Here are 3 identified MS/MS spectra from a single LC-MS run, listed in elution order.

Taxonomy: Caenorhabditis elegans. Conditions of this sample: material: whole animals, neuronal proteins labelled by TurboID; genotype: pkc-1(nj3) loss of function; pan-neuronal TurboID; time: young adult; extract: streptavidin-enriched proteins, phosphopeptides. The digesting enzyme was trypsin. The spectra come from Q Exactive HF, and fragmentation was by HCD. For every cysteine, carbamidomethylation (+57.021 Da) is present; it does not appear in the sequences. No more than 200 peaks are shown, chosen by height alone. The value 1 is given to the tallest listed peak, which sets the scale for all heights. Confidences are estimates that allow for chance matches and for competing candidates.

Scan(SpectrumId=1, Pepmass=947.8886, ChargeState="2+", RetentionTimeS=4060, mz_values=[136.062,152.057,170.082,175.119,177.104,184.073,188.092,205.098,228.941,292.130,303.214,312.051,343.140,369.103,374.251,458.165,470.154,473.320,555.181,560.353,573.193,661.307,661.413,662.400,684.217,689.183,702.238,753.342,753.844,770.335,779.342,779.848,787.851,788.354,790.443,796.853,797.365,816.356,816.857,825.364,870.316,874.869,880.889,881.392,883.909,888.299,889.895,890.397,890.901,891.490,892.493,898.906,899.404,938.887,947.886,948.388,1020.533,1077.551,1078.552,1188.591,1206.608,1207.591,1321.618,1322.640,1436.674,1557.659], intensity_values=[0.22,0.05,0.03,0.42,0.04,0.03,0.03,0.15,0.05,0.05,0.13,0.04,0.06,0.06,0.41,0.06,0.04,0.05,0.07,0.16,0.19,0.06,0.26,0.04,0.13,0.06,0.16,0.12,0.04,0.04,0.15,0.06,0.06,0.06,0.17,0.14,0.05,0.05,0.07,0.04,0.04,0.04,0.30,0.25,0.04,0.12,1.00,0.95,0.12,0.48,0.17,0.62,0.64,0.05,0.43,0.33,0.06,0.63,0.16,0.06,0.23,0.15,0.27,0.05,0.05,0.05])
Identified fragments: y(1) at 175.119, y(2) at 303.214, y(3) at 374.251, y(4) at 473.320, y(5) at 560.353, y(7) at 790.443, y(8) at 891.490, y(9) at 1020.533, y(10) at 1077.551, y(11) at 1206.608, y(12) at 1321.618, b(2) at 205.098, b(3) at 292.130, b(6) at 689.183, y(11)-H2O at 1188.591, y(14)-H3PO4++ at 753.342, y(15)-H3PO4++ at 796.853, y(16)-H3PO4++ at 825.364, a(2) at 177.104, precursor-H3PO4++ at 898.906, precursor-H2O++ at 938.887, precursor++ at 947.886, y(14)-H3PO4++ iso1 at 753.844, y(8) iso1 at 892.493, precursor-H3PO4++ iso1 at 899.404, precursor++ iso1 at 948.388, y(10) iso1 at 1078.552
Putative peptide: FGSS[+79.9663]DDEGETETSVAKR (confidence 0.98)
Mods: phosphorylation on S4
Precursor error: -0.2 ppm

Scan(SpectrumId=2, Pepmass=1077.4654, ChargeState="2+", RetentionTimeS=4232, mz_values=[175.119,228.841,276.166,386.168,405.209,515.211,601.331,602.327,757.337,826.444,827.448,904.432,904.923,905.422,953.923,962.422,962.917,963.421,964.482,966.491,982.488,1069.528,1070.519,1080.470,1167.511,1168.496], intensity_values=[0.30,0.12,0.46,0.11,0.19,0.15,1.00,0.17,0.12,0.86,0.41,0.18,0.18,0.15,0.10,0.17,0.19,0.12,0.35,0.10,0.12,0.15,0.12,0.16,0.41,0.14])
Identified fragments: y(1) at 175.119, y(2) at 276.166, y(3) at 405.209, y(5) at 601.331, y(7) at 826.444, y(9) at 1080.470, y(10) at 1167.511, y(17)++ at 962.422, y(9)-H3PO4 at 982.488, y(10)-H3PO4 at 1069.528, internal PSSN at 386.168, internal PSSNE at 515.211, y(7) iso1 at 827.448, y(17)++ iso1 at 962.917, y(17)++ iso2 at 963.421
Putative peptide: TEPSSNEELSSS[+79.9663]PQPVETR (confidence 0.85) or TEPSSNEELSS[+79.9663]SPQPVETR (confidence 0.05)
Mods: phosphorylation on S12
Precursor error: +0.0 ppm

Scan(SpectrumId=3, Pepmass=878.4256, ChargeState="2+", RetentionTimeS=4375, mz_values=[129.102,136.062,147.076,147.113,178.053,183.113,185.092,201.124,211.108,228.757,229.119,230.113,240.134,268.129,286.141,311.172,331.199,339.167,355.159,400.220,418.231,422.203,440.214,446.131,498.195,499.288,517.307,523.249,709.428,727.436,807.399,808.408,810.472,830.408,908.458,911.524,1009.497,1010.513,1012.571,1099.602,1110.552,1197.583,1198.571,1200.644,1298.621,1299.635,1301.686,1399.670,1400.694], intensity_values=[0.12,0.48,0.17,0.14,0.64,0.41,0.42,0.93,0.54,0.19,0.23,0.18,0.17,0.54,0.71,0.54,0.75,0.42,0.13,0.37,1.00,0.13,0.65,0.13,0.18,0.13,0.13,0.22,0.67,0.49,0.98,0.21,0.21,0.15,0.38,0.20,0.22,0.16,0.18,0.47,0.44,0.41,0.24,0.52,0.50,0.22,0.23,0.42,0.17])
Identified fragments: y(1) at 147.113, y(3) at 331.199, y(4) at 498.195, y(7) at 807.399, y(8) at 908.458, y(9) at 1009.497, y(10) at 1110.552, y(11) at 1197.583, y(12) at 1298.621, y(13) at 1399.670, b(2) at 229.119, b(3) at 286.141, y(1)-H2O at 129.102, y(4)-H3PO4 at 400.220, y(5)-H3PO4 at 499.288, y(7)-H3PO4 at 709.428, y(8)-H3PO4 at 810.472, y(9)-H3PO4 at 911.524, y(10)-H3PO4 at 1012.571, y(11)-H3PO4 at 1099.602, y(12)-H3PO4 at 1200.644, y(13)-H3PO4 at 1301.686, b(2)-H2O at 211.108, b(3)-H2O at 268.129, b(4)-H2O at 339.167, b(5)-H2O at 440.214, a(2) at 201.124, internal PS at 185.092, internal GAT at 230.113, y(7) iso1 at 808.408, y(12) iso1 at 1299.635
Putative peptide: EVGATTSTTTPIVS[+79.9663]PSK (confidence 0.98)
Mods: phosphorylation on S14
Precursor error: +1.5 ppm